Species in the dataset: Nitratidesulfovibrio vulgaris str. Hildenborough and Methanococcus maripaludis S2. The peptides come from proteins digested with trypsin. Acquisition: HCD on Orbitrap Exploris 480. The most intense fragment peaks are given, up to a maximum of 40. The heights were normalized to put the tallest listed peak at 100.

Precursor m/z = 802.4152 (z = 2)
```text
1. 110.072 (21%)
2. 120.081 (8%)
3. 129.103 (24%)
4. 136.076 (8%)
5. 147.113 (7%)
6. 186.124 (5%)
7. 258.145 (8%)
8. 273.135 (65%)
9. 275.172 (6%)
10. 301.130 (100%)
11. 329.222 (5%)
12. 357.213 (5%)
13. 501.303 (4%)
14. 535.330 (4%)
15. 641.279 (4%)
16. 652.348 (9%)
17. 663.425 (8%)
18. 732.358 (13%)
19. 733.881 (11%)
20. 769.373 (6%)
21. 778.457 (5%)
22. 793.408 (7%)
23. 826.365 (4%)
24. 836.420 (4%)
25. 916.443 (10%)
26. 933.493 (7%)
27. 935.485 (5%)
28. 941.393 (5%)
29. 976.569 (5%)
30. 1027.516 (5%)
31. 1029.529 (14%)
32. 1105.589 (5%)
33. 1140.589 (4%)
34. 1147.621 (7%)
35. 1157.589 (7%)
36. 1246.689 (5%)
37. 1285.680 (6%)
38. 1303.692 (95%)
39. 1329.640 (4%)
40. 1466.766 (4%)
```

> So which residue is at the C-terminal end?
K, that is, lysine.

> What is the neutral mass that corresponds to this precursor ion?
It comes to 1602.816 Da, via (m/z − 1.00728) × 2.

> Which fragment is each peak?
147.113 (y1) | 275.172 (y2) | 535.330 (y4) | 663.425 (y5) | 778.457 (y6) | 976.569 (y8) | 1303.692 (y11) | 652.348 (y11++) | 1466.766 (y12) | 733.881 (y12++) | 301.130 (b2) | 826.365 (b7) | 941.393 (b8) | 1329.640 (b11) | 129.103 (y1-H2O) | 258.145 (y2-NH3) | 1285.680 (y11-H2O) | 273.135 (a2) | 793.408 (precursor-H2O++) | 641.279 (int(PDDVVD)) | 110.072 (imm. H) | 120.081 (imm. F) | 136.076 (imm. Y)

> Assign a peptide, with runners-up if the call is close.
HYPDDVVDKFIQK
Reliability: confident, 99%
Other candidates: n/a
Further peaks fit a co-eluting peptide: VSGIVTLTTTEPTGVK, 2+, precursor 801.96. Ions: 357.213 (b4) | 501.303 (y5) | 933.493 (y9) | 1147.621 (y11) | 1246.689 (y12)